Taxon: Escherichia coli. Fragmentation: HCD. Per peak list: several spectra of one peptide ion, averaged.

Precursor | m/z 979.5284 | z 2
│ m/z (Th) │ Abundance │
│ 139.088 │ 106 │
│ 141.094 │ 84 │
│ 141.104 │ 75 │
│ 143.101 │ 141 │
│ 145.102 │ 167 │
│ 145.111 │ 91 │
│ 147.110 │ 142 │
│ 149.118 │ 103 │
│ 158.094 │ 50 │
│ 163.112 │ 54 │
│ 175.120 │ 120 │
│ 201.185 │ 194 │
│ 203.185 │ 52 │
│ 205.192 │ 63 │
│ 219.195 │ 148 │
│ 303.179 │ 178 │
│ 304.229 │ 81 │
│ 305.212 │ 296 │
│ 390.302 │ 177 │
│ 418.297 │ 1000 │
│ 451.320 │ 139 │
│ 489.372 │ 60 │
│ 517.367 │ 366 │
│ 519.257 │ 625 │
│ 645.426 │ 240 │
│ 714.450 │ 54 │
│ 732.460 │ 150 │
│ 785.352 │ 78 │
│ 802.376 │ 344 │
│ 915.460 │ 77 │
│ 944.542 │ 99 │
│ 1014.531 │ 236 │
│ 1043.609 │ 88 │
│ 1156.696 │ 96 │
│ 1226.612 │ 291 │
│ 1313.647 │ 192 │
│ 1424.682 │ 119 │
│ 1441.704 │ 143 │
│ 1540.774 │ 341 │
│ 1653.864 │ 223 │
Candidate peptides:
1. (itraq8)-IVQSPDVIPADSEAGR	99%
PTMs: an iTRAQ 8-plex tag on the N-terminus | Formula: C77[13C]7H140N23[15N]O29 | Theoretical neutral mass: 1957.0423 Da | Share of listed intensity explained: 74% | Bonds covered: 10 of 15
Fragment annotation:
175.120 y1
303.179 y3
519.257 y5
802.376 y8
915.460 y9
1014.531 y10
1226.612 y12
1313.647 y13
1441.704 y14
1540.774 y15
418.297 b1
517.367 b2
645.426 b3
732.460 b4
944.542 b6
1043.609 b7
1156.696 b8
158.094 y1-NH3
785.352 y8-NH3
1424.682 y14-NH3
714.450 b4-H2O
390.302 a1
489.372 a2
305.212 intact tag